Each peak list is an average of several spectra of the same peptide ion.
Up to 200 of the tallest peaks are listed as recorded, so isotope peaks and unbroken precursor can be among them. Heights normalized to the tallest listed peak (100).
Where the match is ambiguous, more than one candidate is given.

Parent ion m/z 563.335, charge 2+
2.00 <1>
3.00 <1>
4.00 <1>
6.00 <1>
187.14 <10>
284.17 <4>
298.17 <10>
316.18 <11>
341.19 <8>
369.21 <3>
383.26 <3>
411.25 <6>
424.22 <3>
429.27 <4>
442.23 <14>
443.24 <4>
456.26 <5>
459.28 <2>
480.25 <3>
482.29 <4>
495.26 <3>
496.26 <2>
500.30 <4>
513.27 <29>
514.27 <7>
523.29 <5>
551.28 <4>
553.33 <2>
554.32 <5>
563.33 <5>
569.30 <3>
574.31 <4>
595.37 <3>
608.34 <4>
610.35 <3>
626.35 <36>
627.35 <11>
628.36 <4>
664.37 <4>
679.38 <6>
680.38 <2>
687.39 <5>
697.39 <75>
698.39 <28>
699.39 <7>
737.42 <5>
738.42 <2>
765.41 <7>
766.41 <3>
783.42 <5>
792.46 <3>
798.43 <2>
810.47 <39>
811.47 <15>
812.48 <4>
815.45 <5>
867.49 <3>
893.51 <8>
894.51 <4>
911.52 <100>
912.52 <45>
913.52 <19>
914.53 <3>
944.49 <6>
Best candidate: TITLALATGHK [high]
Theoretical neutral mass: 1124.6554 Da
Intensity explained: 87%
Backbone bonds with an ion: 8 of 10
Order taken from the database: T1-I2, H10-K11
Ions assigned:
m/z 187.14: a2
m/z 284.17: y2
m/z 298.17: b3-H2O
m/z 316.18: b3
m/z 341.19: y3
m/z 411.25: b4-H2O
m/z 424.22: y4-H2O
m/z 429.27: b4
m/z 442.23: y4
m/z 443.24: y4 isotope
m/z 456.26: y9²⁺
m/z 482.29: b5-H2O
m/z 495.26: y5-H2O
m/z 496.26: y5-H2O isotope
m/z 500.30: b5
m/z 513.27: y5
m/z 514.27: y5 isotope
m/z 554.32: prec-H2O²⁺
m/z 563.33: prec²⁺
m/z 595.37: b6-H2O
m/z 608.34: y6-H2O
m/z 626.35: y6
m/z 627.35: y6 isotope
m/z 628.36: y6 2nd isotope
m/z 679.38: y7-H2O
m/z 680.38: y7-H2O isotope
m/z 697.39: y7
m/z 698.39: y7 isotope
m/z 699.39: y7 2nd isotope
m/z 792.46: y8-H2O
m/z 810.47: y8
m/z 811.47: y8 isotope
m/z 812.48: y8 2nd isotope
m/z 893.51: y9-H2O
m/z 894.51: y9-H2O isotope
m/z 911.52: y9
m/z 912.52: y9 isotope
m/z 913.52: y9 2nd isotope
m/z 914.53: y9 3rd isotope

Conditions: The sample is from Zea mays. How were the ions fragmented? By CID.